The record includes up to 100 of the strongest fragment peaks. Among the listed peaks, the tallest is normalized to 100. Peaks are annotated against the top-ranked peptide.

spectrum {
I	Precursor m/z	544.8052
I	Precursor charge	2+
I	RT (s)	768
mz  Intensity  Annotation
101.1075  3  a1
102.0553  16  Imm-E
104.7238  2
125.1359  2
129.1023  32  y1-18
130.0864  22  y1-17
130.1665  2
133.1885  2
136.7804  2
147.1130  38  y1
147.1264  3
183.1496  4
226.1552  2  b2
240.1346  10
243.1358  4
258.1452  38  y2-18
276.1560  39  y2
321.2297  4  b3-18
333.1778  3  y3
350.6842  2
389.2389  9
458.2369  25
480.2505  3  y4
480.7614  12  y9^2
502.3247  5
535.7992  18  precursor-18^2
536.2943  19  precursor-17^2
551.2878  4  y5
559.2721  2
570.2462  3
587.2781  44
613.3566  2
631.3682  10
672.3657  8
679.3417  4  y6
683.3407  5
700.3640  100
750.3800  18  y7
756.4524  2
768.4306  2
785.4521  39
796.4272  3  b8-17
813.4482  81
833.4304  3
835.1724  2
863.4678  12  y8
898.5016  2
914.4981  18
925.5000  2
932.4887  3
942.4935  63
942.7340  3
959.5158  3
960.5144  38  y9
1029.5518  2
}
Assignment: KPIAQAFGEK
How sure: 0.90
Formula: C50H81N13O14
Theoretical neutral mass: 1087.6026 Da
Error: -6.2 ppm
Matched intensity: 41%
Bond coverage: 9 of 9
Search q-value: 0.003
Protein: Conserved hypothetical archaeal protein (MMP0091, Q6M127)
Residues: 37-46
Residues the ladder does not order: none
Apparently also in the isolation window: RVSDELIEK, charge 2, m/z 544.80; its peaks: 389.2389: y3; 458.2369: b4; 502.3247: y4; 587.2781: b5; 631.3682: y5; 700.3640: b6; 813.4482: b7; 833.4304: y7; 932.4887: y8; 942.4935: b8

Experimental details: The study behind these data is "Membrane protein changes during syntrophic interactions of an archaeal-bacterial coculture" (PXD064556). Species in the dataset: Nitratidesulfovibrio vulgaris str. Hildenborough and Methanococcus maripaludis S2. Sample conditions: treatment: monoculture; material: whole cells; medium: CCMA medium, anaerobic, 37 °C; time: stationary phase. For digestion, trypsin was used. Which instrument and fragmentation? Orbitrap Exploris 480 and HCD.